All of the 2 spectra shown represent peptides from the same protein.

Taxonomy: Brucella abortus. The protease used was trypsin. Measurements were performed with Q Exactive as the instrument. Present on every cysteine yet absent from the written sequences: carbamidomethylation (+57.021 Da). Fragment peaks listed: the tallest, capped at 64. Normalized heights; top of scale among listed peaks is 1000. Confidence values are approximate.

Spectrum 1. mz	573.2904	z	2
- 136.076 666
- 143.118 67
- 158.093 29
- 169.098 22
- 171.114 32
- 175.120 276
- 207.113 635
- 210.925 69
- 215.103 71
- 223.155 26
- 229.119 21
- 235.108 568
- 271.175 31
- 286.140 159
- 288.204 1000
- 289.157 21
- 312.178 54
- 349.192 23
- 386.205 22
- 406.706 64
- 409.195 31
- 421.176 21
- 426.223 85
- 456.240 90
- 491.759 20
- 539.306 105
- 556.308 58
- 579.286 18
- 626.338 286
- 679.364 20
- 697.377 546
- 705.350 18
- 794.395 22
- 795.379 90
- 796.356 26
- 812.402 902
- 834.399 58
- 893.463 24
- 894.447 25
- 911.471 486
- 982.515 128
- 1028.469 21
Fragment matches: y7 = 812.402; imm. Y = 136.076; a2 = 207.113; b2 = 235.108; y6 = 697.377; y8 = 911.471; y5 = 626.338; y1 = 175.120; int AVD = 286.140; y9 = 982.515; y4 = 539.306; y7-NH3 = 795.379; y8^2+ = 456.240; y3 = 426.223; int VD = 215.103; int AV-CO = 143.118; y7^2+ = 406.706; b8 = 834.399; y2 = 312.178; int AV = 171.114; y3-NH3 = 409.195; y1-NH3 = 158.093; y8-NH3 = 894.447; y8-H2O = 893.463; y6^2+ = 349.192; y7-H2O = 794.395; int ASLN = 386.205; y9^2+ = 491.759; y6-H2O = 679.364
Peptide call: YAVDASLNHR, 0.99

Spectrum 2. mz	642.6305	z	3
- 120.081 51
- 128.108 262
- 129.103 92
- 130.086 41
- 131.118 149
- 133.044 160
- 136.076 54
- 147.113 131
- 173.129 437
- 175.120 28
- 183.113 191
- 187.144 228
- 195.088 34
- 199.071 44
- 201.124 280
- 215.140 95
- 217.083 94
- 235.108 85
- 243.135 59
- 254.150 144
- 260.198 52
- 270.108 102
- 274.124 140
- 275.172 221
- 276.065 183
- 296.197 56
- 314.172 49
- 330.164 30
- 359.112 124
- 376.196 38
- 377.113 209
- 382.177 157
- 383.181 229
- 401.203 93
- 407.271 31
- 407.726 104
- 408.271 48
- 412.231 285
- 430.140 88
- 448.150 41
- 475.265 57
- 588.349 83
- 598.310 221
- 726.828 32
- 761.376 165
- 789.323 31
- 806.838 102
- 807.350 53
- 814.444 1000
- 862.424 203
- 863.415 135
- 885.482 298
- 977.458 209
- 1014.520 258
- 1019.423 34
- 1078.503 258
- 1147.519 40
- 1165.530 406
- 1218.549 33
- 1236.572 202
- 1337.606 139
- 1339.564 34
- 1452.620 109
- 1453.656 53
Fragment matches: a2 = 173.129; y10 = 1165.530; y4 = 412.231; b2 = 201.124; y9 = 1078.503; int TL-CO = 187.144; y3 = 275.172; y5 = 598.310; int CDT = 377.113; y8 = 977.458; y7 = 862.424; y11 = 1236.572; b2-H2O = 183.113; int CD = 276.065; y6 = 761.376; imm. C(cam) = 133.044; int LC = 274.124; y12 = 1337.606; y1 = 147.113; y13 = 1452.620; y14^2+ = 806.838; int TL = 215.140; int DT = 217.083; y1-H2O = 129.103; b3-H2O = 296.197; imm. Y = 136.076; int DT-H2O = 199.071; y1-NH3 = 130.086; int CDTA = 448.150; y10-H2O = 1147.519; int HG = 195.088; y11-H2O = 1218.549; y13^2+ = 726.828
Peptide call: VTLCDTASTDTYWHGAK, 0.99
Apparently also in the isolation window: ASLEAPELVSNR/2 at m/z 643.34, with y1 = 175.120; y3 = 376.196; b4 = 401.203; y4 = 475.265; y5 = 588.349; y7 = 814.444; y8 = 885.482; y9 = 1014.520

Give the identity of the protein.
Purine nucleoside permease (BruAb1_1536, Q57BX0).

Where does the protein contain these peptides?
YAVDASLNHR (132-141), VTLCDTASTDTYWHGAK (219-235).

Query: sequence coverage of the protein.
The coverage comes to 27 of 345 residues, or 8%.